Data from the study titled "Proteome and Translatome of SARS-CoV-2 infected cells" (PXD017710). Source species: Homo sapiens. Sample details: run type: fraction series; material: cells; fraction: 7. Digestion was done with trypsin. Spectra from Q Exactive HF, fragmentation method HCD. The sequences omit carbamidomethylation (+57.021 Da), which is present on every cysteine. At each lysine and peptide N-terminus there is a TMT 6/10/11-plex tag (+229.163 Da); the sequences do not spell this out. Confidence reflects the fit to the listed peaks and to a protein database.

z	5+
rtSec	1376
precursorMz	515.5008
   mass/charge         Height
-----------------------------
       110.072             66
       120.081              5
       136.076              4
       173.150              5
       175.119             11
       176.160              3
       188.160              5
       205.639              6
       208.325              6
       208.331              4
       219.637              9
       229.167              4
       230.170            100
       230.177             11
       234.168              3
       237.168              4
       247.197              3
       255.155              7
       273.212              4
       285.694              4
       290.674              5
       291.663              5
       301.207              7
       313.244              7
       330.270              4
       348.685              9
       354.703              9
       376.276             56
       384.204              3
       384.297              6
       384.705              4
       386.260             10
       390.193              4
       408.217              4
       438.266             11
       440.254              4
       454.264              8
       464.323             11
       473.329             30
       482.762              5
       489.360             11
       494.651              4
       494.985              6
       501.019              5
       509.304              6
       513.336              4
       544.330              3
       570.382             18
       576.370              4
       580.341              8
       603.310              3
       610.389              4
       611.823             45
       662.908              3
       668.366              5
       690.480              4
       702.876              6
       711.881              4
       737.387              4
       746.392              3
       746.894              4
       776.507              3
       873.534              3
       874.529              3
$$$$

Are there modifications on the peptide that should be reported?
No reportable modification.

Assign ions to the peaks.
y1+ +K 376.276; y2+ +P 473.329; y2++ 237.168; y3+ +P 570.382; y3++ 285.694; y4++ +K 464.323; y6++ +SH 576.370; b1+ +A 301.207; b9++ 611.823; b9+++ 408.217; b10++ +I 668.366; b11++ +S 711.881; b9-NH3++ 603.310; b11-H2O++ 702.876; b12-H2O++ 746.392; a1+ 273.212; imm H 110.072; whole tag 230.170; b12-H2O++ 13C 746.894

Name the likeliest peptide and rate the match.
AERPSHTVDISSHKPPK
ID confidence: 0.99

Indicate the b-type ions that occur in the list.
b1, b9, b10 and b11.

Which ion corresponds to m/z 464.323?
m/z 464.323 is due to y4++, that is, the last 4 residues (KPPK), charge 2+.